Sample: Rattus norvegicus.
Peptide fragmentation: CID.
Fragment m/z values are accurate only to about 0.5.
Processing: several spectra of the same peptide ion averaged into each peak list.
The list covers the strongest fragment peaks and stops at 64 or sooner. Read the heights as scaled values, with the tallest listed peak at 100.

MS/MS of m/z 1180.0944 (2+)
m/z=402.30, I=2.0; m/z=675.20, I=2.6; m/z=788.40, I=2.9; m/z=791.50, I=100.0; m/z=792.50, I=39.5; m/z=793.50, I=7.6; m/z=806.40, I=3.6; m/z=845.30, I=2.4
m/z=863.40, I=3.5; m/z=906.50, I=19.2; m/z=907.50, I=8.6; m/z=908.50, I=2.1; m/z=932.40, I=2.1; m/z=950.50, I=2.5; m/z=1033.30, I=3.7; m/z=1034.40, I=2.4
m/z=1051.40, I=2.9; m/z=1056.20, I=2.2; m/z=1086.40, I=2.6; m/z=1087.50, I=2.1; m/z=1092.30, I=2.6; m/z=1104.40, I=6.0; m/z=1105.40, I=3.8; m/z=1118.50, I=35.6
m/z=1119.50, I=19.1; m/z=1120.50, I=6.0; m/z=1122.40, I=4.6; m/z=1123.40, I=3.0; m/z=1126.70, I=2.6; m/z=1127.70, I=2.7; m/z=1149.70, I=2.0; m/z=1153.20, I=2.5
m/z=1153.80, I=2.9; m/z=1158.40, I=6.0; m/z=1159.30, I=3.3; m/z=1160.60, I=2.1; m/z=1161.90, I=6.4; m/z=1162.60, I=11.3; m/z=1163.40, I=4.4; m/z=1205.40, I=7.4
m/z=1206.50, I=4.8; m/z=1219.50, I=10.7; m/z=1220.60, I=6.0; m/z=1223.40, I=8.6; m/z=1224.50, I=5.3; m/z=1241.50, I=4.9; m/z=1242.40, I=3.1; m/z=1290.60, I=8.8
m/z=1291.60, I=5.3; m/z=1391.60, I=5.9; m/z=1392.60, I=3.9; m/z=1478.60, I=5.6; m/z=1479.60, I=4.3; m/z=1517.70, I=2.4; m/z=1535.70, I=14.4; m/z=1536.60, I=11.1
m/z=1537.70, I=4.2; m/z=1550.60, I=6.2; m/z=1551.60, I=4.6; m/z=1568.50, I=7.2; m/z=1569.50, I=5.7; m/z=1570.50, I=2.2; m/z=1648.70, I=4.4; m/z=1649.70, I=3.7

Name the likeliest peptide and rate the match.
- TFTLTFLGSTATPDDPYEVKR, 0.99

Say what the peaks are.
402.30	y3
791.50	y6
906.50	y7
1118.50	y9
1219.50	y10
1290.60	y11
1391.60	y12
1478.60	y13
1535.70	y14
1056.20	y19(2+)
1241.50	b12
1517.70	y14-18
806.40	b7-18
863.40	b8-18
950.50	b9-18
1051.40	b10-18
1122.40	b11-18
1223.40	b12-18
1550.60	b15-18
792.50	y6 isotope
907.50	y7 isotope
1119.50	y9 isotope
1123.40	b11-18 isotope
1220.60	y10 isotope
1224.50	b12-18 isotope
1242.40	b12 isotope
1291.60	y11 isotope
1392.60	y12 isotope
1479.60	y13 isotope
1536.60	y14 isotope
1551.60	b15-18 isotope

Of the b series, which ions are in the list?
b12.

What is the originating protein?
N-acyl-aromatic-L-amino acid amidohydrolase (carboxylate-forming) (Acy3, Q5M876), residues 72 to 92.

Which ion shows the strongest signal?
That peak, m/z 791.50, is y6: the last 6 residues (PYEVKR), charge 1+.